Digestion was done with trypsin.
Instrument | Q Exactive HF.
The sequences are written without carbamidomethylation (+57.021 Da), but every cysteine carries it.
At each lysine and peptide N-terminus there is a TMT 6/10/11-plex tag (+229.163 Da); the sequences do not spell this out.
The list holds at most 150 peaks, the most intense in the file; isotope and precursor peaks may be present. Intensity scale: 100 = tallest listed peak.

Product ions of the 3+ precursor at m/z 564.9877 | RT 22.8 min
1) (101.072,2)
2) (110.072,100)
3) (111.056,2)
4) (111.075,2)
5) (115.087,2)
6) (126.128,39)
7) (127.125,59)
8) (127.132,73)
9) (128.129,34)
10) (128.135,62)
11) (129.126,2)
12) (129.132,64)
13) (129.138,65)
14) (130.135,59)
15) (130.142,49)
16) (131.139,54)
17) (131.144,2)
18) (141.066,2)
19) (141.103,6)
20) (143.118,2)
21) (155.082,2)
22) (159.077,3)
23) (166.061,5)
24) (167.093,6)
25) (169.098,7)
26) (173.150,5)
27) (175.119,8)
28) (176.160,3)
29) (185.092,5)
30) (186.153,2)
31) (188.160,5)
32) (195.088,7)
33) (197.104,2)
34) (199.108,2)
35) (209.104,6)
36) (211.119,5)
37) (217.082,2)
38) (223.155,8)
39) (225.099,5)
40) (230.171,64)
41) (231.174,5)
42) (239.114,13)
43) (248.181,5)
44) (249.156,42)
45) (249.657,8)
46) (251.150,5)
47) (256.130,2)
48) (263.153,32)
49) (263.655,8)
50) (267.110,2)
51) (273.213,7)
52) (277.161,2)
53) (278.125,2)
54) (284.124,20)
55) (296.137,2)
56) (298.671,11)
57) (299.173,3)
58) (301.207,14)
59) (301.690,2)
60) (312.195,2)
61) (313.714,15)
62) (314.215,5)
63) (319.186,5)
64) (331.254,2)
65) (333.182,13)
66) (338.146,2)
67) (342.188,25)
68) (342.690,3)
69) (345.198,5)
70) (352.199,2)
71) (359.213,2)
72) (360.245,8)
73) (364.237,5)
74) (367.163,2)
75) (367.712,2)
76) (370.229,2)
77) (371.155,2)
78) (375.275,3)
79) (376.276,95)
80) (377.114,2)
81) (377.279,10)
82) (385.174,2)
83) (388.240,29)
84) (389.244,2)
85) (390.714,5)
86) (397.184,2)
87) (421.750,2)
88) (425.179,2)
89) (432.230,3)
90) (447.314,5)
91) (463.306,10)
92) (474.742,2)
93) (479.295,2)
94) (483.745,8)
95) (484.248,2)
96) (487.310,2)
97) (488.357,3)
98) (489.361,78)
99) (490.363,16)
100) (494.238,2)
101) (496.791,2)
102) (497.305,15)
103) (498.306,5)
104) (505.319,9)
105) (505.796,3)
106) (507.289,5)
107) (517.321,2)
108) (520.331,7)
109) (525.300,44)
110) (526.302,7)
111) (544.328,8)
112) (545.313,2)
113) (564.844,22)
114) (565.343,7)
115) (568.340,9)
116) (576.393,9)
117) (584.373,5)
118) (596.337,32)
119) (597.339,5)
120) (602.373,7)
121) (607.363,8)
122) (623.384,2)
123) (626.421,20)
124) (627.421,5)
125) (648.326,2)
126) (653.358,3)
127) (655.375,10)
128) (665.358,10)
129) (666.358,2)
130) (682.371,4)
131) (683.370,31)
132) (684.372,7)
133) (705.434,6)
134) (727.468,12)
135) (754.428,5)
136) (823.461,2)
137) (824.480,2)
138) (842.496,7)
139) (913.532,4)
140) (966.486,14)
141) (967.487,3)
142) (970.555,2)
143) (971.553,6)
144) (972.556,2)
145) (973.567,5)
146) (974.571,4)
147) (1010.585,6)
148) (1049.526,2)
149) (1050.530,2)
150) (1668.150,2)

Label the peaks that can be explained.
y1 at 376.276, y2 at 489.361, y3 at 626.421, y3^2 at 313.714, y4 at 727.468, y4^2 at 364.237, y5 at 842.496, y5^2 at 421.750, y6 at 913.532, y7 at 1010.585, y7^2 at 505.796, y10^2 at 653.358, b1 at 301.207, b2 at 388.240, b3 at 525.300, b3^2 at 263.153, b4 at 596.337, b4^2 at 298.671, b5 at 683.370, b5^2 at 342.188, b6^2 at 390.714, b8 at 966.486, b8^2 at 483.745, y5-H2O at 824.480, y7-H2O^2 at 496.791, b2-H2O at 370.229, b3-H2O at 507.289, b5-H2O at 665.358, b5-H2O^2 at 333.182, b8-H2O^2 at 474.742, b9-H2O at 1049.526, a1 at 273.213, a2 at 360.245, a3 at 497.305, a4 at 568.340, a5 at 655.375, internal AS-H2O at 141.066, internal PA-CO at 141.103, internal AS at 159.077, internal PA at 169.098, internal SP at 185.092, internal SH-CO at 197.104, internal HA at 209.104, internal TH-CO at 211.119, internal DT at 217.082, internal HL-CO at 223.155, internal SH at 225.099, internal TH at 239.114, internal HL at 251.150, internal ASP at 256.130, internal SHA-H2O at 278.125, internal PAD at 284.124, internal SHA at 296.137, internal THL at 352.199, internal SPAD at 371.155, internal PADT at 385.174, internal ADTH at 425.179, Imm-H at 110.072, tag ion at 230.171, tag reporter at 126.128, tag reporter at 127.125, tag reporter at 127.132, tag reporter at 128.129, tag reporter at 128.135, tag reporter at 129.126, tag reporter at 129.132, tag reporter at 129.138, tag reporter at 130.135, tag reporter at 130.142, tag reporter at 131.139, tag reporter at 131.144, Imm-H+i at 111.075, tag ion+i at 231.174, b3^2+i at 263.655, b4^2+i at 299.173, y3^2+i at 314.215, b5^2+i at 342.690, y1+i at 377.279, b2+i at 389.244, b8^2+i at 484.248, y2+i at 490.363, a3+i at 498.306, b3+i at 526.302, b4+i at 597.339, y3+i at 627.421, b5-H2O+i at 666.358, b5+i at 684.372, b8+i at 967.487, b9-H2O+i at 1050.530

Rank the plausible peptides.
ASHASPADTHLK (very high)